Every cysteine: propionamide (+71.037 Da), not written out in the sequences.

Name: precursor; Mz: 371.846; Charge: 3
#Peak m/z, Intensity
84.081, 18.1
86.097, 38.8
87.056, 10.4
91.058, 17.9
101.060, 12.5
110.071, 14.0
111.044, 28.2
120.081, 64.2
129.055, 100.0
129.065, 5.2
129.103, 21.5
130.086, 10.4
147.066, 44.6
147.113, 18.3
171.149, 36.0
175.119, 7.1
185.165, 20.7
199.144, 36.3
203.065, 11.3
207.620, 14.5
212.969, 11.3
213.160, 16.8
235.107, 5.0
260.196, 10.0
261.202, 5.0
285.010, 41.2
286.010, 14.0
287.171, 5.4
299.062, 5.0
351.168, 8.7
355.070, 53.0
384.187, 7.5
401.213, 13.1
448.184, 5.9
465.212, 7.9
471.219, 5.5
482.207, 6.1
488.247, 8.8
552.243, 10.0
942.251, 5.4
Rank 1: VLDSFSNGM[Oxidation]K [high]
Molecular formula: C47H76N12O17S | Share of listed intensity explained: 36% | Backbone bonds with an ion: 5 of 9 | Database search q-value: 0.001 | From protein: Hemoglobin subunit beta (HBB, P02070) | Residues: 66-75 | Organism: Bos taurus | Neutral mass: 1112.516 Da | Residues whose order the peaks leave open: V1-L2, D3-F5, G8-M9
Peak annotations: imm. K-17 at 84.08 | imm. L/I at 86.10 | imm. N at 87.06 | imm. F at 120.08 | y1-18 at 129.10 | y1-17 at 130.09 | y1 at 147.11 | a2 at 185.17 | b2 at 213.16 | y3-64 at 287.17 | y3 at 351.17 | y4-64 at 401.21 | y4-17 at 448.18 | y4 at 465.21 | y5-64 at 488.25 | y5 at 552.24

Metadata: The sample material stems from Bos taurus. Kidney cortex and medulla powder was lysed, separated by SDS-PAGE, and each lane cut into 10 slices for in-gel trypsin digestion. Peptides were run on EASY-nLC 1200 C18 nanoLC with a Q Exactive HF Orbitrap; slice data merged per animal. Protein digestion was performed with trypsin. Measurements were performed with Q Exactive HF as the instrument.